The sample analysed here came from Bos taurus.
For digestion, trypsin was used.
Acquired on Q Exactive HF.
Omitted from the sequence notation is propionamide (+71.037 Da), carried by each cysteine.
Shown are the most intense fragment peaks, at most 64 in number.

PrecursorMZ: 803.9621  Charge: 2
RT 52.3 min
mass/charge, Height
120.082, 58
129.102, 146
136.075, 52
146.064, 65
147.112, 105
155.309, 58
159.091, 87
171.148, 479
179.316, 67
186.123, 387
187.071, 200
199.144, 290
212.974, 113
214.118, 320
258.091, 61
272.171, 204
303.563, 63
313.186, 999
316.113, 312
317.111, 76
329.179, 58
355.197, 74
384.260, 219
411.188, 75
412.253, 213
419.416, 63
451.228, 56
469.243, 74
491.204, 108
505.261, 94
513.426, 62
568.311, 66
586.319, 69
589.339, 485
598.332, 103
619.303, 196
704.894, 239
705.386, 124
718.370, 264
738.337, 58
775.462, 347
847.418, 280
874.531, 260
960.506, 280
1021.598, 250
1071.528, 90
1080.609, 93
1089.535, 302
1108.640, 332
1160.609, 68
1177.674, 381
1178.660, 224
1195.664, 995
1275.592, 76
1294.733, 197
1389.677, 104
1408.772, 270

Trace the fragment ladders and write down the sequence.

Since the precursor at m/z 803.9621 has charge 2+, its neutral mass is 1605.910 Da.

Reading the y ions from the C-terminus, with water plus a proton (19.018) as the start:
y1 147.112: +128.094 = K
y(n) 775.462: +628.350 = a gap (residues unknown)
y(n) 874.531: +99.069 = V
y(n) 1021.598: +147.067 = F
y(n) 1108.640: +87.042 = S
y(n) 1195.664: +87.024 = S
y(n) 1294.733: +99.069 = V
y(n) 1408.772: +114.039 = N
Remaining mass between the last y ion and MH+: 198.14 = tentatively V + V

From a start of one proton (1.007), the b ions read from the N-terminal end:
b2 199.144: +198.137 = tentatively V + V
b3 313.186: +114.042 = N
b4 412.253: +99.067 = V
b(n) 586.319: +174.066 = tentatively C(+71.04), or S + S

Together the steps give [198.137 Da]NVSSFV[628.350 Da]K, with each open stretch written as its mass.

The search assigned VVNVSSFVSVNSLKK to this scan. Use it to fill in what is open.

VV accounts for the 198.137 gap (calc. 198.137).
SVNSLK accounts for the 628.350 gap (calc. 628.354).
Total: 1605.909 Da calculated, 1605.910 Da from the precursor.

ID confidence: very high, 99%
Fragment matches:
mz,ion
313.186,b3
1195.664,y11
589.339,y11-H2O 2+
171.148,a2
186.123,int. VN-CO
775.462,y7
1108.640,y10
214.118,int. VN
199.144,b2
1408.772,y13
874.531,y8
1021.598,y9
704.894,y13 2+
384.260,a4
412.253,b4
1294.733,y12
129.102,y1-H2O
147.112,y1
598.332,y11 2+
586.319,b6
568.311,b6-H2O
120.082,immonium F
Likely also present: MSGGWELEVNGTEAK (2+, m/z 804.37): y5 505.261, y6 619.303, y7 718.370, y8 847.418, y10 1089.535